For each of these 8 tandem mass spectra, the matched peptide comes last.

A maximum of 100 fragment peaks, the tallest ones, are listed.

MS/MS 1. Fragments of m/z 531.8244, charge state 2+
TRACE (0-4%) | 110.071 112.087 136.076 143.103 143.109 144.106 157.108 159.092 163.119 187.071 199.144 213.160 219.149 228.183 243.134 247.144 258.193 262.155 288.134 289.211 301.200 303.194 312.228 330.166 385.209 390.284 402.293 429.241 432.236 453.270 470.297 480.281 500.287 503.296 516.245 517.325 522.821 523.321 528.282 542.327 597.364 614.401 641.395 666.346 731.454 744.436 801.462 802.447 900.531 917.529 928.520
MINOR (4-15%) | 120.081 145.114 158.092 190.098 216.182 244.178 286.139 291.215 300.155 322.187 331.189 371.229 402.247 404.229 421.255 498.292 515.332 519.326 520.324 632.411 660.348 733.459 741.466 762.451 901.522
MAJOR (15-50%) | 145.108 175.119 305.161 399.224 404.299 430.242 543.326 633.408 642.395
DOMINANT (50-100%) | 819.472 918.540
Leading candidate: (itraq4)-VGEIVVFR
Confidence in the match: very high, 99%
Modifications: an iTRAQ 4-plex tag on the N-terminus
Chemical formula: C47[13C]3H83N12[15N]O12
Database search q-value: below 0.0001
Observed mass: 1061.634 Da
Matched peaks:
| m/z | ion |
|---|---|
| 175.119 | y1 |
| 322.187 | y2 |
| 421.255 | y3 |
| 520.324 | y4 |
| 633.408 | y5 |
| 762.451 | y6 |
| 819.472 | y7 |
| 244.178 | b1 |
| 301.200 | b2 |
| 430.242 | b3 |
| 543.326 | b4 |
| 642.395 | b5 |
| 741.466 | b6 |
| 157.108 | y1-H2O |
| 158.092 | y1-NH3 |
| 305.161 | y2-NH3 |
| 404.229 | y3-NH3 |
| 503.296 | y4-NH3 |
| 744.436 | y6-H2O |
| 801.462 | y7-H2O |
| 802.447 | y7-NH3 |
| 216.182 | a1 |
| 402.247 | a3 |
| 515.332 | a4 |
| 614.401 | a5 |
| 522.821 | precursor-H2O++ |
| 187.071 | internal GE |
| 199.144 | internal VV |
| 213.160 | internal IV |
| 219.149 | internal VF-CO |
| 243.134 | internal EI |
| 247.144 | internal VF |
| 300.155 | internal GEI |
| 312.228 | internal IVV |
| 399.224 | internal GEIV |
| 112.087 | immonium R-NH3 |
| 120.081 | immonium F |
| 145.108 | tag ion |

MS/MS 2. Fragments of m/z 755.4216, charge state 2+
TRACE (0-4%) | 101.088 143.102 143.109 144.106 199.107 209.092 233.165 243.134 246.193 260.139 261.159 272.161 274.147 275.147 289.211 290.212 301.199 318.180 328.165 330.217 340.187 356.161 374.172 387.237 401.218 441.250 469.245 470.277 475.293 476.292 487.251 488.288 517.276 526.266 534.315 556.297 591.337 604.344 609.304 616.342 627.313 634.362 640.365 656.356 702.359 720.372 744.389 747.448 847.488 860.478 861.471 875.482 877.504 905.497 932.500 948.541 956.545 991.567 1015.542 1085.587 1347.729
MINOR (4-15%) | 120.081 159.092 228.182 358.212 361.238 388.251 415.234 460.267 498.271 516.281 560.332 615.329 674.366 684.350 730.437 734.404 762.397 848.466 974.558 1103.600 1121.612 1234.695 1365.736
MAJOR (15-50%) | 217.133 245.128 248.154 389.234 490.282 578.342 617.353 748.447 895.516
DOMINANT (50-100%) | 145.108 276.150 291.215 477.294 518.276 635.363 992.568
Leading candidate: (itraq4)-MIEPFLGTWK(itraq4)
Confidence in the match: very high, 99%
Modifications: an iTRAQ 4-plex tag on the N-terminus and an iTRAQ 4-plex tag on K10
Chemical formula: C67[13C]6H112N14[15N]2O16S
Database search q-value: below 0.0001
Observed mass: 1508.829 Da
Matched peaks:
| m/z | ion |
|---|---|
| 291.215 | y1 |
| 477.294 | y2 |
| 578.342 | y3 |
| 635.363 | y4 |
| 748.447 | y5 |
| 895.516 | y6 |
| 992.568 | y7 |
| 1121.612 | y8 |
| 1234.695 | y9 |
| 276.150 | b1 |
| 389.234 | b2 |
| 518.276 | b3 |
| 615.329 | b4 |
| 762.397 | b5 |
| 875.482 | b6 |
| 932.500 | b7 |
| 460.267 | y2-NH3 |
| 560.332 | y3-H2O |
| 617.353 | y4-H2O |
| 730.437 | y5-H2O |
| 877.504 | y6-H2O |
| 974.558 | y7-H2O |
| 1103.600 | y8-H2O |
| 744.389 | b5-H2O |
| 1015.542 | b8-H2O |
| 248.154 | a1 |
| 361.238 | a2 |
| 490.282 | a3 |
| 734.404 | a5 |
| 847.488 | a6 |
| 217.133 | internal PF-CO |
| 233.165 | internal FL-CO |
| 243.134 | internal IE |
| 245.128 | internal PF |
| 261.159 | internal FL |
| 272.161 | internal LGT |
| 318.180 | internal FLG |
| 340.187 | internal IEP |
| 356.161 | internal EPF-H2O |
| 358.212 | internal PFL |
| 374.172 | internal EPF |
| 415.234 | internal PFLG |
| 516.281 | internal PFLGT |
| 702.359 | internal PFLGTW |
| 120.081 | immonium F |
| 159.092 | immonium W |
| 145.108 | tag ion |

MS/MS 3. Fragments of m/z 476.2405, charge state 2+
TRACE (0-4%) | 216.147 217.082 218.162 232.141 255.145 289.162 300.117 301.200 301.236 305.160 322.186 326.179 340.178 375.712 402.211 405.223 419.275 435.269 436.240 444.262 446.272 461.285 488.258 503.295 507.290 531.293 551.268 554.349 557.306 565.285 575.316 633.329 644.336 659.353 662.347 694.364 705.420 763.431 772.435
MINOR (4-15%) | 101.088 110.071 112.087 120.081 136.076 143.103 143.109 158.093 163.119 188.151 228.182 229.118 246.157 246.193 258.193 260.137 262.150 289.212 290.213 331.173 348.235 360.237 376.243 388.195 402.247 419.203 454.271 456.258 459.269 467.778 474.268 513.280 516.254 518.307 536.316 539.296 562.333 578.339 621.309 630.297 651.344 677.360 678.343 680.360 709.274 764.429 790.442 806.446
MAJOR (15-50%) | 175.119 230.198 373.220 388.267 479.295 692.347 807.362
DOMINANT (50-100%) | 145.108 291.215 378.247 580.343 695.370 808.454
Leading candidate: (itraq4)-DAGQNFR
Confidence in the match: high, 90%
Modifications: an iTRAQ 4-plex tag on the N-terminus
Chemical formula: C37[13C]3H62N13[15N]O13
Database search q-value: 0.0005
Observed mass: 950.466 Da
Matched peaks:
| m/z | ion |
|---|---|
| 175.119 | y1 |
| 322.186 | y2 |
| 621.309 | y5 |
| 692.347 | y6 |
| 260.137 | b1 |
| 331.173 | b2 |
| 388.195 | b3 |
| 516.254 | b4 |
| 630.297 | b5 |
| 158.093 | y1-NH3 |
| 305.160 | y2-NH3 |
| 419.203 | y3-NH3 |
| 232.141 | a1 |
| 488.258 | a4 |
| 112.087 | immonium R-NH3 |
| 120.081 | immonium F |
| 145.108 | tag ion |

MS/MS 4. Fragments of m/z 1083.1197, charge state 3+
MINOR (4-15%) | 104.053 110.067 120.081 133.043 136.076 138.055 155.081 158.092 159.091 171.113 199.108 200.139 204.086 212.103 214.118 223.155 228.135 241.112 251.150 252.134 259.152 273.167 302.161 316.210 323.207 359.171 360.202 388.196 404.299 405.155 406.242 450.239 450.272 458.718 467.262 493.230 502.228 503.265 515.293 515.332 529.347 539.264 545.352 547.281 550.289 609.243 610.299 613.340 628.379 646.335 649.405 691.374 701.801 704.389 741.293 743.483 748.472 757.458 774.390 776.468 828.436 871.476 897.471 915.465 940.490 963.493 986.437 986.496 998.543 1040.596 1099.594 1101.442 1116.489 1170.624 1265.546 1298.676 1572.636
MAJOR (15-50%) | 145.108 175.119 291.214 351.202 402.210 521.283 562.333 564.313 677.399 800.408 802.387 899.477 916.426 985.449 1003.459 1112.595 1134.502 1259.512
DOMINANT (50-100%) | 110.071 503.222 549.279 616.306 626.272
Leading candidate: (itraq4)-NEDLWNSMMHIC(cam)PTDGTQTMDGFC(cam)SR
Confidence in the match: very high, 99%
Modifications: an iTRAQ 4-plex tag on the N-terminus, carbamidomethylation on C12 and carbamidomethylation on C24
Chemical formula: C130[13C]3H203N38[15N]O46S5
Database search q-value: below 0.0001
Observed mass: 3246.337 Da
Matched peaks:
| m/z | ion |
|---|---|
| 175.119 | y1 |
| 626.272 | y5 |
| 741.293 | y6 |
| 1101.442 | y9 |
| 1259.512 | y11 |
| 1572.636 | y14 |
| 259.152 | b1 |
| 388.196 | b2 |
| 503.222 | b3 |
| 616.306 | b4 |
| 802.387 | b5 |
| 916.426 | b6 |
| 1003.459 | b7 |
| 1134.502 | b8 |
| 1265.546 | b9 |
| 701.801 | b10++ |
| 158.092 | y1-NH3 |
| 405.155 | y3-NH3 |
| 609.243 | y5-NH3 |
| 985.449 | b7-H2O |
| 986.437 | b7-NH3 |
| 1116.489 | b8-H2O |
| 360.202 | a2 |
| 774.390 | a5 |
| 171.113 | internal PT-CO |
| 199.108 | internal PT |
| 223.155 | internal HI-CO |
| 251.150 | internal HI |
| 104.053 | immonium M |
| 110.071 | immonium H |
| 120.081 | immonium F |
| 133.043 | immonium C(cam) |
| 159.091 | immonium W |
| 145.108 | tag ion |

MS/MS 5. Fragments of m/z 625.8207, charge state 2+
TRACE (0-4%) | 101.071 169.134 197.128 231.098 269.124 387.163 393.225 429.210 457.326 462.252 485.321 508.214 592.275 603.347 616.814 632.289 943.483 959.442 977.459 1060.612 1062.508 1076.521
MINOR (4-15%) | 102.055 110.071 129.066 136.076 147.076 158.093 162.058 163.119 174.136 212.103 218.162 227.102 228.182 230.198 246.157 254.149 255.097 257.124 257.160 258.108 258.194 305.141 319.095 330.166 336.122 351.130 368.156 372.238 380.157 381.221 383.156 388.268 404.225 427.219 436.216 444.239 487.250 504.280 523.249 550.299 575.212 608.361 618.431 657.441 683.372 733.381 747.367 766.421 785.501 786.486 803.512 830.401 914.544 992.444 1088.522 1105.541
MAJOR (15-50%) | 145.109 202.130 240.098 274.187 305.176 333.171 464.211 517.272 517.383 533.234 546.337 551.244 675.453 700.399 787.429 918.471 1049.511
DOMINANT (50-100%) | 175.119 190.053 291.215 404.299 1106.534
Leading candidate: (itraq4)-GMMSPVTEVR
Confidence in the match: very high, 99%
Modifications: an iTRAQ 4-plex tag on the N-terminus
Chemical formula: C49[13C]3H91N14[15N]O16S2
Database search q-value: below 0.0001
Observed mass: 1249.627 Da
Matched peaks:
| m/z | ion |
|---|---|
| 175.119 | y1 |
| 274.187 | y2 |
| 504.280 | y4 |
| 603.347 | y5 |
| 700.399 | y6 |
| 787.429 | y7 |
| 918.471 | y8 |
| 1049.511 | y9 |
| 202.130 | b1 |
| 333.171 | b2 |
| 464.211 | b3 |
| 551.244 | b4 |
| 747.367 | b6 |
| 977.459 | b8 |
| 1076.521 | b9 |
| 158.093 | y1-NH3 |
| 257.160 | y2-NH3 |
| 487.250 | y4-NH3 |
| 683.372 | y6-NH3 |
| 533.234 | b4-H2O |
| 830.401 | b7-H2O |
| 959.442 | b8-H2O |
| 174.136 | a1 |
| 305.176 | a2 |
| 436.216 | a3 |
| 523.249 | a4 |
| 616.814 | precursor-H2O++ |
| 330.166 | internal VTE |
| 427.219 | internal PVTE |
| 102.055 | immonium E |
| 145.109 | tag ion |

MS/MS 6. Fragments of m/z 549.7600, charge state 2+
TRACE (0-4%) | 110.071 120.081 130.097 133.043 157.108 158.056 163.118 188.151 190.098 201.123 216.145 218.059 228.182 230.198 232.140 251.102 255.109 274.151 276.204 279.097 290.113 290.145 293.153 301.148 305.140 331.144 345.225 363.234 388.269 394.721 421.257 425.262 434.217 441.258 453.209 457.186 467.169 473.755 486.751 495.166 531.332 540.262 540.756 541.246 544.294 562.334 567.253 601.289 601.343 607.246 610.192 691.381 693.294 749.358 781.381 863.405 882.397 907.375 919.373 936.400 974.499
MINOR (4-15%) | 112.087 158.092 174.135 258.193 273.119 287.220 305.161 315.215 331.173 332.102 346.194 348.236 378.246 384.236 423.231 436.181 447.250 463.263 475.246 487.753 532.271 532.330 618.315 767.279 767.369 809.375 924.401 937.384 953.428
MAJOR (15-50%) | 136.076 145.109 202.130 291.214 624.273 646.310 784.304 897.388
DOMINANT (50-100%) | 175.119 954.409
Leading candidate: (itraq4)-GLC(cam)GNYDR
Confidence in the match: very high, 99%
Modifications: an iTRAQ 4-plex tag on the N-terminus and carbamidomethylation on C3
Chemical formula: C42[13C]3H71N14[15N]O15S
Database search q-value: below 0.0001
Observed mass: 1097.505 Da
Matched peaks:
| m/z | ion |
|---|---|
| 175.119 | y1 |
| 290.145 | y2 |
| 453.209 | y3 |
| 567.253 | y4 |
| 624.273 | y5 |
| 784.304 | y6 |
| 897.388 | y7 |
| 202.130 | b1 |
| 315.215 | b2 |
| 475.246 | b3 |
| 532.271 | b4 |
| 646.310 | b5 |
| 809.375 | b6 |
| 924.401 | b7 |
| 157.108 | y1-H2O |
| 158.092 | y1-NH3 |
| 273.119 | y2-NH3 |
| 436.181 | y3-NH3 |
| 607.246 | y5-NH3 |
| 767.279 | y6-NH3 |
| 907.375 | b7-NH3 |
| 174.135 | a1 |
| 287.220 | a2 |
| 447.250 | a3 |
| 618.315 | a5 |
| 781.381 | a6 |
| 540.756 | precursor-H2O++ |
| 541.246 | precursor-NH3++ |
| 218.059 | internal C(cam)G |
| 251.102 | internal YD-CO |
| 279.097 | internal YD |
| 331.144 | internal LC(cam)G |
| 332.102 | internal C(cam)GN |
| 495.166 | internal C(cam)GNY |
| 112.087 | immonium R-NH3 |
| 133.043 | immonium C(cam) |
| 136.076 | immonium Y |
| 145.109 | tag ion |

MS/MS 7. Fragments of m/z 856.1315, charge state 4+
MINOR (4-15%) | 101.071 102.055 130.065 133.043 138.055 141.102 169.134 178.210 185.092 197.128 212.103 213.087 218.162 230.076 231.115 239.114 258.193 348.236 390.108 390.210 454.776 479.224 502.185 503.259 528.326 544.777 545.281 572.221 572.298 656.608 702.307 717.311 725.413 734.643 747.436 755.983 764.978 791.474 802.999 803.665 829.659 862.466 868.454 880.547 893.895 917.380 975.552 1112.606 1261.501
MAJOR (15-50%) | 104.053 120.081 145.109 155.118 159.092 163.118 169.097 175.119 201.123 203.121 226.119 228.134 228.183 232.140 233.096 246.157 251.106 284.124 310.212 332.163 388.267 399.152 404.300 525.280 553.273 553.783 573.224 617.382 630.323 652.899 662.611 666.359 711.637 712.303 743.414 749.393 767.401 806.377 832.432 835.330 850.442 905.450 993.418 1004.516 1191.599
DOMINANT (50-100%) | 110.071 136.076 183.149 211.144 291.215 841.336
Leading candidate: (itraq4)-TSGYLTTHTYC(cam)C(cam)SHGDFC(cam)NDINLPIVMT
Confidence in the match: very high, 99%
Modifications: an iTRAQ 4-plex tag on the N-terminus, carbamidomethylation on C11, carbamidomethylation on C12 and carbamidomethylation on C18
Chemical formula: C143[13C]3H221N38[15N]O48S4
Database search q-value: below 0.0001
Observed mass: 3420.497 Da
Matched peaks:
| m/z | ion |
|---|---|
| 251.106 | y2 |
| 246.157 | b1 |
| 390.210 | b3 |
| 553.273 | b4 |
| 666.359 | b5 |
| 767.401 | b6 |
| 868.454 | b7 |
| 503.259 | b8++ |
| 553.783 | b9++ |
| 993.418 | b16++ |
| 662.611 | b16+++ |
| 711.637 | b17+++ |
| 764.978 | b18+++ |
| 802.999 | b19+++ |
| 1261.501 | b20++ |
| 841.336 | b20+++ |
| 102.055 | y1-H2O |
| 233.096 | y2-H2O |
| 332.163 | y3-H2O |
| 749.393 | b6-H2O |
| 850.442 | b7-H2O |
| 544.777 | b9-H2O++ |
| 218.162 | a1 |
| 525.280 | a4 |
| 310.212 | internal PIV |
| 390.108 | internal C(cam)ND |
| 104.053 | immonium M |
| 110.071 | immonium H |
| 120.081 | immonium F |
| 133.043 | immonium C(cam) |
| 136.076 | immonium Y |
| 145.109 | tag ion |
| 545.281 | b9-H2O++ isotope |

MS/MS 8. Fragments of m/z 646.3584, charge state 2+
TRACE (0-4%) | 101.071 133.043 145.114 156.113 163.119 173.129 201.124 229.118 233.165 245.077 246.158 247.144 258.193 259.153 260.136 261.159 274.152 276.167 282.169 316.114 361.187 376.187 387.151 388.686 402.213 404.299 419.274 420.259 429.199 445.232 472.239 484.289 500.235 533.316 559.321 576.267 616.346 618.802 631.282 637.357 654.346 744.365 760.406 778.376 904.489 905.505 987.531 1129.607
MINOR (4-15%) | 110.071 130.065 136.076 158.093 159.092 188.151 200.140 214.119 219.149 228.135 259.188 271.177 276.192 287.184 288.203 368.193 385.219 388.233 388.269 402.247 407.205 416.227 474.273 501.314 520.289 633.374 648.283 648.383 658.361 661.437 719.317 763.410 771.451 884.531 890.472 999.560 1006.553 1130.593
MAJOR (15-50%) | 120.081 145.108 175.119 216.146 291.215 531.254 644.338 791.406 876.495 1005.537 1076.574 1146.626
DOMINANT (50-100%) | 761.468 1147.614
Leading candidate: (itraq4)-AAEDLFVNIR
Confidence in the match: very high, 99%
Modifications: an iTRAQ 4-plex tag on the N-terminus
Chemical formula: C55[13C]3H94N15[15N]O17
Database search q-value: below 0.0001
Observed mass: 1290.702 Da
Matched peaks:
| m/z | ion |
|---|---|
| 175.119 | y1 |
| 288.203 | y2 |
| 402.247 | y3 |
| 501.314 | y4 |
| 648.383 | y5 |
| 761.468 | y6 |
| 876.495 | y7 |
| 1005.537 | y8 |
| 1076.574 | y9 |
| 216.146 | b1 |
| 287.184 | b2 |
| 416.227 | b3 |
| 531.254 | b4 |
| 644.338 | b5 |
| 791.406 | b6 |
| 890.472 | b7 |
| 158.093 | y1-NH3 |
| 271.177 | y2-NH3 |
| 385.219 | y3-NH3 |
| 484.289 | y4-NH3 |
| 987.531 | y8-H2O |
| 188.151 | a1 |
| 259.188 | a2 |
| 388.233 | a3 |
| 616.346 | a5 |
| 763.410 | a6 |
| 637.357 | precursor-H2O++ |
| 200.140 | internal NI-CO |
| 201.124 | internal DL-CO |
| 214.119 | internal VN |
| 219.149 | internal FV-CO |
| 228.135 | internal NI |
| 229.118 | internal DL |
| 233.165 | internal LF-CO |
| 245.077 | internal ED |
| 247.144 | internal FV |
| 261.159 | internal LF |
| 316.114 | internal AED |
| 361.187 | internal FVN |
| 376.187 | internal DLF |
| 429.199 | internal AEDL |
| 474.273 | internal LFVN |
| 120.081 | immonium F |
| 145.108 | tag ion |

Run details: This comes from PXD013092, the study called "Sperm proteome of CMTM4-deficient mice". The sample comes from Mus musculus. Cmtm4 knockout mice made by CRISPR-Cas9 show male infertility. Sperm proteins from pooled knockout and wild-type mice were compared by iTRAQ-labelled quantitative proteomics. Recorded for this sample: material: sperm; itraq mix: Cmtm4 knockout and wild type. For digestion, trypsin was used. Tandem mass spectra were obtained on Q Exactive.